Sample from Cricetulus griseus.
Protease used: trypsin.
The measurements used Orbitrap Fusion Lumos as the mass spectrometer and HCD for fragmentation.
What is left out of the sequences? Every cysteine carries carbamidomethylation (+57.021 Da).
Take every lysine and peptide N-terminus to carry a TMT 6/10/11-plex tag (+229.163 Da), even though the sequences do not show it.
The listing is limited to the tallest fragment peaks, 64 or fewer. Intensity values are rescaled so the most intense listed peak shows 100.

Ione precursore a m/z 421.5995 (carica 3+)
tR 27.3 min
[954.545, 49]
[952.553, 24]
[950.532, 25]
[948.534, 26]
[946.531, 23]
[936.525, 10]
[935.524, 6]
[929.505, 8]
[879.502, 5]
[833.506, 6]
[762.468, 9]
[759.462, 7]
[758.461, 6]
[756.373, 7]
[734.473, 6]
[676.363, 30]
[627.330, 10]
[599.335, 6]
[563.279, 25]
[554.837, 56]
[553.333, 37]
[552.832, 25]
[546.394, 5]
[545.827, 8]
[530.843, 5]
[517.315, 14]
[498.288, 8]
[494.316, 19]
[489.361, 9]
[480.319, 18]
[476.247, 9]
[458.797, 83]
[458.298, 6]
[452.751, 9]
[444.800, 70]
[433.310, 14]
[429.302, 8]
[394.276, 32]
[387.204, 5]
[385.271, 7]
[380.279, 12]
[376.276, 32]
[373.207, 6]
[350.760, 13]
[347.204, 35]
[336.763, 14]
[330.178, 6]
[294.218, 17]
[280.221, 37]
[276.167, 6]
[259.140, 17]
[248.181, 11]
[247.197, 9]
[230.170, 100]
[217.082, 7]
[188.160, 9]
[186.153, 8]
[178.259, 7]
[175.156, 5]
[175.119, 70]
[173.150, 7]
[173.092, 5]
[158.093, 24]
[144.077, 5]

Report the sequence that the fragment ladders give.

Since the precursor at m/z 421.5995 has charge 3+, its neutral mass is 1261.777 Da.

y ladder from the C-terminus, baseline water + proton = 19.018:
y1 175.119: +156.101 = R
y2 276.167: +101.048 = T
y3 347.204: +71.037 = A
y4 476.247: +129.043 = E
y5 563.279: +87.032 = S
y6 676.363: +113.084 = L/I
Interval from the last y ion to the full peptide (MH+): 586.42 = K(+229.16) with the terminal +229.16

The peptide matched here is KLSEATR; its mass is calculated as 1261.776 Da. Note that the steps do not separate L from I.

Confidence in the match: 99%
Identified fragments:
158.093: y1-NH3+
175.119: y1+
230.170: intact tag
259.140: y2-NH3+
276.167: y2+
294.218: b1++
330.178: y3-NH3+
347.204: y3+
350.760: b2++
385.271: b3-H2O++
394.276: b3++
458.797: b4++
476.247: y4+
494.316: b5++
563.279: y5+
676.363: y6+